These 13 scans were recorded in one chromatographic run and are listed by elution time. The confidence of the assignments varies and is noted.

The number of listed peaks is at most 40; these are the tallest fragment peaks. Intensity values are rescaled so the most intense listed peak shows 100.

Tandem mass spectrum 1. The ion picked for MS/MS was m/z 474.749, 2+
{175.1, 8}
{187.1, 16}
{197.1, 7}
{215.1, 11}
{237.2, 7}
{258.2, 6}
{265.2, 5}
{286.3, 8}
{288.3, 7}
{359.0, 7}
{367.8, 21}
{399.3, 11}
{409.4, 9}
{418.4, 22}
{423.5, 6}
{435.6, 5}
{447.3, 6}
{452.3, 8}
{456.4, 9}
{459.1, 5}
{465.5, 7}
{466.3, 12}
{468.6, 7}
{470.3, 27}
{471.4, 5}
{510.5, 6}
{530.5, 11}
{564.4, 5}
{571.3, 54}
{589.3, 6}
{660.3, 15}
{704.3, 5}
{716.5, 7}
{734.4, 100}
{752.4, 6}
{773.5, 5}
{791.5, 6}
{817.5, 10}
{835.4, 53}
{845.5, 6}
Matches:
1. ITYTAHSR [strong, 95%]
Modifications: none; Precursor neutral mass: 947.483 Da; Order taken from the database: H6-S7
Fragment annotation: y1 (175.1); a2 (187.1); b2-H2O (197.1); b2 (215.1); y5++ (286.3); y6++ (367.8); y3 (399.3); y7-H2O++ (409.4); y7++ (418.4); y4-H2O (452.3); y4 (470.3); y4 isotope (471.4); y5 (571.3); y6-H2O (716.5); y6 (734.4); y7-H2O (817.5); y7 (835.4)

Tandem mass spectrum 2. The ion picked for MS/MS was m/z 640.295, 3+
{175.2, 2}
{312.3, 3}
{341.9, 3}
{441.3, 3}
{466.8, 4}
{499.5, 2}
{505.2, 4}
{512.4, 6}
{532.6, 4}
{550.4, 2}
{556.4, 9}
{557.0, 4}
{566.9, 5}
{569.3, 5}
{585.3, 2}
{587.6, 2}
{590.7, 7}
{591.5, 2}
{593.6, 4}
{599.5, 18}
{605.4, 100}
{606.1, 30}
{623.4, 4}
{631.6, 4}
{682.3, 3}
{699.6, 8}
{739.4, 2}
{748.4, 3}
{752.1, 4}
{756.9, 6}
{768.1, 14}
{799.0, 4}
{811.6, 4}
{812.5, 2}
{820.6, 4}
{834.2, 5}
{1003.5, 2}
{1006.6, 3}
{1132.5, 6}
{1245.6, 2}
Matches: none found
Precursor neutral mass: 1917.863 Da

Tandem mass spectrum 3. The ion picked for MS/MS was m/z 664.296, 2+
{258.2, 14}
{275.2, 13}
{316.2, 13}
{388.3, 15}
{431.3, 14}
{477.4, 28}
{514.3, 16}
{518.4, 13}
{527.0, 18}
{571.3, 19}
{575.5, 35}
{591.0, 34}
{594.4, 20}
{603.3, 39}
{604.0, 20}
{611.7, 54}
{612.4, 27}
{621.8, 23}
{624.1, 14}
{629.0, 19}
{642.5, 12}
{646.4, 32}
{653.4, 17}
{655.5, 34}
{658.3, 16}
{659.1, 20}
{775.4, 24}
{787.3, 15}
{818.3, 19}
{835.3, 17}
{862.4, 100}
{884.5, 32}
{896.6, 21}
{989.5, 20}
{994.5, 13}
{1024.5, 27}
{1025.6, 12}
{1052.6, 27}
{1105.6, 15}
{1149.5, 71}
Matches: none found
Precursor neutral mass: 1326.577 Da

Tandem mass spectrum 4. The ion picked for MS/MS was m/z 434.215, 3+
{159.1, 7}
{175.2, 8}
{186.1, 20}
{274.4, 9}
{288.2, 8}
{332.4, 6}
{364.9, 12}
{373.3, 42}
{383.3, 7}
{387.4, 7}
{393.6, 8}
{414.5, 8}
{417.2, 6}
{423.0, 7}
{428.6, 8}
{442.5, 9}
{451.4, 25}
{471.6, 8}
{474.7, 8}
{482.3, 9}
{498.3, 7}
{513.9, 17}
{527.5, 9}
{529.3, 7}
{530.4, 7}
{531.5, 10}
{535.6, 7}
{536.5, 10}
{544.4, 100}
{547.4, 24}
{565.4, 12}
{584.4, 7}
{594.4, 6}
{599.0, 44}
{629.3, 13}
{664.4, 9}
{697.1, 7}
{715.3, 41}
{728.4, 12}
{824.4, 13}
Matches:
1. LGM[Oxidation]GESHVEAVR [very weak, 30%]
Precursor neutral mass: 1299.623 Da
Fragment annotation: y1 (175.2); y2 (274.4); b7++ (364.9); b8++ (414.5); precursor-H2O+++ (428.6); y11++ (594.4); b7 (728.4)

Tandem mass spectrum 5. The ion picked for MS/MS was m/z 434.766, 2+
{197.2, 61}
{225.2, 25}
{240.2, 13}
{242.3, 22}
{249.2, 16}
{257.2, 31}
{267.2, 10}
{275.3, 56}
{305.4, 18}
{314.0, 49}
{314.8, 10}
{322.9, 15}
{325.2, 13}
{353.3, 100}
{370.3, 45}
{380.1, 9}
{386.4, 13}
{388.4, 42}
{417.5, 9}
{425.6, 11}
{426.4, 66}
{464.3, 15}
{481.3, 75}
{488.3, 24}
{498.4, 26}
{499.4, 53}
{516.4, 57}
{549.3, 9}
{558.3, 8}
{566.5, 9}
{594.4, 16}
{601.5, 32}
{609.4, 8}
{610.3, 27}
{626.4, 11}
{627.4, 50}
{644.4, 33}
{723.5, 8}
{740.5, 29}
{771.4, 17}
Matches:
1. [Gln->pyro-Glu]-QLQQLKK [weak, 40%]
2. [Gln->pyro-Glu]-QLQQIKK [weak, 40%]
These differ only by I and L, which have the same mass.
Precursor neutral mass: 867.517 Da
Fragment annotation (best match): a2 (197.2); b2 (225.2); y2-H2O (257.2); y2 (275.3); y5++ (322.9); a3 (325.2); b3 (353.3); y3-H2O (370.3); y3 (388.4); b4-NH3 (464.3); b4 (481.3); y4 (516.4); b5 (594.4); y5 (644.4)

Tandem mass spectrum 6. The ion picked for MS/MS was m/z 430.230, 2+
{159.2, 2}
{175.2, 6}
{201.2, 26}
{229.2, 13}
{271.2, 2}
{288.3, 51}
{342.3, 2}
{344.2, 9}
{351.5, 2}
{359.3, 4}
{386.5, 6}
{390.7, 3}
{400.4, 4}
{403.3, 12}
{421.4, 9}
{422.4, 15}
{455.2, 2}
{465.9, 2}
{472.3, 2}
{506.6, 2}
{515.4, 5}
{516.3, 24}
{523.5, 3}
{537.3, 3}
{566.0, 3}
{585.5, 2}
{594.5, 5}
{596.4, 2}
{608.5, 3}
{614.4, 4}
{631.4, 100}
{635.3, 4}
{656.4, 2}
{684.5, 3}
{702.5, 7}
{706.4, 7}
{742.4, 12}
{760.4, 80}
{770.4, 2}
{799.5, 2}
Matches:
1. VEDIDLR [very strong, 98%]
Modifications: none; Precursor neutral mass: 858.445 Da; Order taken from the database: none
Fragment annotation: y1 (175.2); a2 (201.2); b2 (229.2); y2-NH3 (271.2); y2 (288.3); b3 (344.2); y3 (403.3); precursor-H2O++ (421.4); y4 (516.3); y5-NH3 (614.4); y5 (631.4); y6-H2O (742.4); y6 (760.4)

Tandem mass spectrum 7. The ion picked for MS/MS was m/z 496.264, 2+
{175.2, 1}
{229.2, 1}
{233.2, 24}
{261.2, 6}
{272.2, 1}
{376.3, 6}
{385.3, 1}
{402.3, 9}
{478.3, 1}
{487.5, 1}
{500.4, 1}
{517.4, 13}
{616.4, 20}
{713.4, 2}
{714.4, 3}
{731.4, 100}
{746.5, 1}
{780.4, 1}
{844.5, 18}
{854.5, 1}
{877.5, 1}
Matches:
1. M[Oxidation]LQDKVNK [weak, 40%]
2. FIAQEVER [very weak, 20%]
Different peptides fit this precursor.
Precursor neutral mass: 990.513 Da
Fragment annotation (best match): a2 (233.2); y6 (731.4); y7 (844.5)

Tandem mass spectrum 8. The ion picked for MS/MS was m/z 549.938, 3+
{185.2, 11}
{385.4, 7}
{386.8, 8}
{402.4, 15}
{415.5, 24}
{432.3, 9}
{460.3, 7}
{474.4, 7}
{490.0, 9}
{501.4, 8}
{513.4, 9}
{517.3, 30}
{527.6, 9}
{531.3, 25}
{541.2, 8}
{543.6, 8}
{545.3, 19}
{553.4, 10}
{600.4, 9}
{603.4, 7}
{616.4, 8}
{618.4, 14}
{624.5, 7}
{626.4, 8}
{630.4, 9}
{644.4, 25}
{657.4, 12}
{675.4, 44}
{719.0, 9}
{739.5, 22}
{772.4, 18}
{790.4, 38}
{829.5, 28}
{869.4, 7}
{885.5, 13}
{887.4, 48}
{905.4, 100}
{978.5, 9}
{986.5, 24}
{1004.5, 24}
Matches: none found
Precursor neutral mass: 1646.792 Da

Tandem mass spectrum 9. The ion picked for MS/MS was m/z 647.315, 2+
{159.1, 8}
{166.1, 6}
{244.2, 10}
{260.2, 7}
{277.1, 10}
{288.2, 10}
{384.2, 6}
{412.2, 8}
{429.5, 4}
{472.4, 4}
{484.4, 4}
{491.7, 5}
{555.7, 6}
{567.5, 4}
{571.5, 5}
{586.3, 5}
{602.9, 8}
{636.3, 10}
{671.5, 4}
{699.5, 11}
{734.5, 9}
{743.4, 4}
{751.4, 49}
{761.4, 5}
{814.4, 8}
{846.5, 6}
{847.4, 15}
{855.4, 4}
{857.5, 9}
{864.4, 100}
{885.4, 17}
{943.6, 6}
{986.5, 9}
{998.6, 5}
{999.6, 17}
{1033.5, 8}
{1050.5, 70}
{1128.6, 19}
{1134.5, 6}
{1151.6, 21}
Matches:
1. AATWIDRANEF [very strong, 99%]
Modifications: none; Precursor neutral mass: 1292.615 Da; Order taken from the database: none
Fragment annotation: Imm-W (159.1); y1 (166.1); b3 (244.2); y2-H2O (277.1); b4-H2O (412.2); y10-H2O++ (602.9); y5 (636.3); y6 (751.4); b7 (814.4); y7-H2O (846.5); y7-NH3 (847.4); a8 (857.5); y7 (864.4); b8 (885.4); b9 (999.6); y8-NH3 (1033.5); y8 (1050.5); b10 (1128.6); y9-NH3 (1134.5); y9 (1151.6)

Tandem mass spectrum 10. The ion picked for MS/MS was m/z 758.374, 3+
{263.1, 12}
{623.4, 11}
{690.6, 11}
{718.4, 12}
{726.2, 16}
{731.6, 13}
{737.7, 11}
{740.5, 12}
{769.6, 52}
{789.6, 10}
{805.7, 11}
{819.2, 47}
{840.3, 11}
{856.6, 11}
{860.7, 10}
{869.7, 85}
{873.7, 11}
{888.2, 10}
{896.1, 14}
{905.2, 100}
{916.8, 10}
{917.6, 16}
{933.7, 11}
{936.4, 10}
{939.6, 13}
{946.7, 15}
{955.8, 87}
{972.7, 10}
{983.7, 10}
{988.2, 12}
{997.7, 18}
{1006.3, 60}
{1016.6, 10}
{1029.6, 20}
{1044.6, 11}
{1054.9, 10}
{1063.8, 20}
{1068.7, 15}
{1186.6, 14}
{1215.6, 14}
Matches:
1. M[Oxidation]DTTATVSAVETVGRDTYALR [very strong, 99%]
Modifications: oxidation on M1; Precursor neutral mass: 2272.100 Da; Order taken from the database: A9-D16, T17-R21
Fragment annotation: b2 (263.1); y5 (623.4); y12++ or b14++ (690.6); b7-H2O (718.4); y13++ (726.2); y14++ (769.6); y15++ (819.2); y16-H2O++ (860.7); y16++ (869.7); y17-H2O++ (896.1); y17++ (905.2); y18-H2O++ (946.7); y18++ (955.8); y19++ (1006.3); y20++ (1063.8)

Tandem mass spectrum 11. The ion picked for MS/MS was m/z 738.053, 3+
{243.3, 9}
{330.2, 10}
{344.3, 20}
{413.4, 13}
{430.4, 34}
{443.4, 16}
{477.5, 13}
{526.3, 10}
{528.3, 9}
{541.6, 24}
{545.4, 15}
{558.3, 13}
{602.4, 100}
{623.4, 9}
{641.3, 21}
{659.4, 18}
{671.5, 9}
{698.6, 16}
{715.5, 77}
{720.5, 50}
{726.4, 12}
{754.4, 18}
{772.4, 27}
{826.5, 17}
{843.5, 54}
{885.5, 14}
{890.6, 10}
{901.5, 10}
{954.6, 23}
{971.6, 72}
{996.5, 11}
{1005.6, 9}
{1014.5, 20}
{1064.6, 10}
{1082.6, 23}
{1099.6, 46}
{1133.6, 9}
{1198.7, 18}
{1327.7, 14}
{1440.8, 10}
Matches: unassigned
Precursor neutral mass: 2211.137 Da

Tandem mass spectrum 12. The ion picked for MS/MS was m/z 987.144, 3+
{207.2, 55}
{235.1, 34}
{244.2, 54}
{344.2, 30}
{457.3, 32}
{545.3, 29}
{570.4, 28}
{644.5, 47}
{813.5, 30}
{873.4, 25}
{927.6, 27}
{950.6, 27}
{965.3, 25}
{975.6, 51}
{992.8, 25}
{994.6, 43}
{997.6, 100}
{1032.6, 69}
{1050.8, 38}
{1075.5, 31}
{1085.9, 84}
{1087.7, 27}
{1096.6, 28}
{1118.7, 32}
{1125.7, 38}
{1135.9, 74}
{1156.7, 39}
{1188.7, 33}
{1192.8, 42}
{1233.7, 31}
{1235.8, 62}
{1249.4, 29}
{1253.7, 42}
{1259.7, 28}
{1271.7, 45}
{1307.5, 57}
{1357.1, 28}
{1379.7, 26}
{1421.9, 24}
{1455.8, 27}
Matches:
1. SFIDGEVEDIGQHWIDGTFPMDLIPK [strong, 90%]
Modifications: none; Precursor neutral mass: 2958.410 Da; Order taken from the database: S1-F2, I3-D4, G5-I15, G17-F19, P20-I24, P25-K26
Fragment annotation: a2 (207.2); b2 (235.1); y2 (244.2); y7 (813.5); b10-H2O (1087.7); y10 (1118.7); y11 (1233.7); y22++ (1249.4)

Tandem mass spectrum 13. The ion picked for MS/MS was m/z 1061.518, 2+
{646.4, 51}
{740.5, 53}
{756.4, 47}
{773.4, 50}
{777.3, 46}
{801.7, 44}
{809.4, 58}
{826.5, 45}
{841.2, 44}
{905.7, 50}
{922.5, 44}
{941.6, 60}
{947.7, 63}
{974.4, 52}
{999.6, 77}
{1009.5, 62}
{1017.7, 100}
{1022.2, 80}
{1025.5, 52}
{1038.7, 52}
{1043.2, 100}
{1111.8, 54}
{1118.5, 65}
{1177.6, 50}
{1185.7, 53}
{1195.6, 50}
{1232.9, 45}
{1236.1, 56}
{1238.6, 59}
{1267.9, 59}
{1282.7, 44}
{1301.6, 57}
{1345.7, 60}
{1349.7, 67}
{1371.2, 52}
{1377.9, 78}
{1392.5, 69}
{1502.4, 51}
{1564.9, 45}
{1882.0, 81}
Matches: no confident match
Precursor neutral mass: 2121.021 Da

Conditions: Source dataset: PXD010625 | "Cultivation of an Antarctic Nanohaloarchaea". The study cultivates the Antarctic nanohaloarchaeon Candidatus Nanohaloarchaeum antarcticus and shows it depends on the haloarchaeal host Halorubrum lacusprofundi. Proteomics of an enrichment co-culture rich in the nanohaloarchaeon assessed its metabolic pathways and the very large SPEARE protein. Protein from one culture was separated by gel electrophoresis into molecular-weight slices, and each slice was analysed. Conditions of this sample: run type: fraction series; organism: Candidatus Nanohaloarchaeum antarcticus with Halorubrum lacusprofundi (enrichment co-culture); material: cells (whole cell protein extract); extract: SDS-PAGE gel slice, in-gel trypsin digest; fraction: gel slice below 52 kDa. Cleavage enzyme: trypsin. Mass spectrometer used: Orbitrap Fusion Lumos. MS2 resolution: low (0.5 m/z tolerance).